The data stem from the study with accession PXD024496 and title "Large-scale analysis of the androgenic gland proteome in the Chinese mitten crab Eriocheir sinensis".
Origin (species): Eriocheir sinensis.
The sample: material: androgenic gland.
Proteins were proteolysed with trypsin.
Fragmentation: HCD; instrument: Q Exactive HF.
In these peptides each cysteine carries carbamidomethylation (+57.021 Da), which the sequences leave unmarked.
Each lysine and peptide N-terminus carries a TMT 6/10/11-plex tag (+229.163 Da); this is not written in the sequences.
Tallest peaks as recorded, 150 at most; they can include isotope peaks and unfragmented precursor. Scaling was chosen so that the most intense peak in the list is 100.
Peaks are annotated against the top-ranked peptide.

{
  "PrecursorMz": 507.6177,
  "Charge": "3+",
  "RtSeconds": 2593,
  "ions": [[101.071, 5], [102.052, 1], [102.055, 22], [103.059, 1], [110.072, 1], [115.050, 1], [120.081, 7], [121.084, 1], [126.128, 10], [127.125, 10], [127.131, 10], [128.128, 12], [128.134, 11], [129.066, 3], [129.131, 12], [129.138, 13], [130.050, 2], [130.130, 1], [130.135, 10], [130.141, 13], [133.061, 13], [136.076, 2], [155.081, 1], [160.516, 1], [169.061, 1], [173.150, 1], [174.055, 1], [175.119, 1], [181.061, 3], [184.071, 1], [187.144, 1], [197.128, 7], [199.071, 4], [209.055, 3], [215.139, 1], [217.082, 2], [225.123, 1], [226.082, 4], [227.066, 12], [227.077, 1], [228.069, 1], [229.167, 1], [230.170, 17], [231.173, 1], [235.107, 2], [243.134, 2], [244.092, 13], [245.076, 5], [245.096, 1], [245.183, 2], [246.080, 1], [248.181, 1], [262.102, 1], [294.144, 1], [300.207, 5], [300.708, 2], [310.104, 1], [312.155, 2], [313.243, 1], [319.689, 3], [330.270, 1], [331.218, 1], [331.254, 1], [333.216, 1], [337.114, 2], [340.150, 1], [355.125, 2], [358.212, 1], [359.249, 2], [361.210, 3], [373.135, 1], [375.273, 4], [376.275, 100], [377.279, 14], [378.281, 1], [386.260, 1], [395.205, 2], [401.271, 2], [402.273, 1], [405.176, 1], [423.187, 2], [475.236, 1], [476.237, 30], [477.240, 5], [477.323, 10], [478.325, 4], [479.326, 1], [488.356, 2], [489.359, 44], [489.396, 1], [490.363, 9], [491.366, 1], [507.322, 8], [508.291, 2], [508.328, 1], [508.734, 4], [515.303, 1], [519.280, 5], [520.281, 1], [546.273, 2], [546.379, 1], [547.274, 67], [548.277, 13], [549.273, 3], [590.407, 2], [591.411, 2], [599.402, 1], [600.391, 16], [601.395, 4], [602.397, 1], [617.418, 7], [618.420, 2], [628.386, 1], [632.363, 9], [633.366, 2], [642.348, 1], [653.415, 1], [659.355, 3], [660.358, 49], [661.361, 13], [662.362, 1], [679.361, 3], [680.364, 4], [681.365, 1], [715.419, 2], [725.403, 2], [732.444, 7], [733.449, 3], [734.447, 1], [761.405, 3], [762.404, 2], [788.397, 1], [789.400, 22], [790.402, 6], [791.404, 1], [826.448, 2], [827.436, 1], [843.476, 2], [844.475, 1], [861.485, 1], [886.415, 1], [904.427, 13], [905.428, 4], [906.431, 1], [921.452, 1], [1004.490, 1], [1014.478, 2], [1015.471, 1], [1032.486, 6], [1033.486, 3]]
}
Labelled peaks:
ion	m/z
y1	376.275
y2	489.359
y2(2+)	245.183
y3	617.418
y4	732.444
y5	861.485
b1	361.210
b2	476.237
b3	547.274
b4	660.358
b5	789.400
b6	904.427
b7	1032.486
y1-NH3	359.249
y3-NH3	600.391
y4-NH3	715.419
y4-NH3(2+)	358.212
y5-H2O	843.476
b4-H2O	642.348
b6-H2O	886.415
b7-H2O	1014.478
a1	333.216
a3	519.280
a4	632.363
a5	761.405
a7	1004.490
int(LE-CO)	215.139
int(EN(deam)-CO)	217.082
int(LE-H2O)	225.123
int(EN(deam)-H2O)	227.066
int(LE)	243.134
int(N(deam)Q)	244.092
int(EN(deam))	245.076
int(EN(deam)Q-H2O)	355.125
int(EN(deam)Q)	373.135
Q immonium	101.071
E immonium	102.055
tag ion	230.170
tag reporter	126.128
tag reporter	127.125
tag reporter	127.131
tag reporter	128.128
tag reporter	128.134
tag reporter	129.131
tag reporter	129.138
tag reporter	130.130
tag reporter	130.135
tag reporter	130.141
E immonium 13C	103.059
int(EN(deam)-H2O) 13C	228.069
tag ion 13C	231.173
int(N(deam)Q) 13C	245.096
int(EN(deam)) 13C	246.080
y1 13C	377.279
y1 13C2	378.281
b2 13C	477.240
y2 13C	490.363
y2 13C2	491.366
a3 13C	520.281
b3 13C	548.277
y3-NH3 13C	601.395
y3-NH3 13C2	602.397
y3 13C	618.420
a4 13C	633.366
b4 13C	661.361
b4 13C2	662.362
y4 13C	733.449
y4 13C2	734.447
a5 13C	762.404
b5 13C	790.402
b5 13C2	791.404
y5-H2O 13C	844.475
b6 13C	905.428
b6 13C2	906.431
b7 13C	1033.486
ID: MDALEN(deam)QLK
Chance of being right: 99%
Elemental formula: C60[13C]8H115N13[15N]2O21S; Calculated mass: 1519.8322 Da; Mass error: -0.6 ppm; From protein: Tropomyosin (A4URH3); Residues: 141-149; Observed mass: 1519.831 Da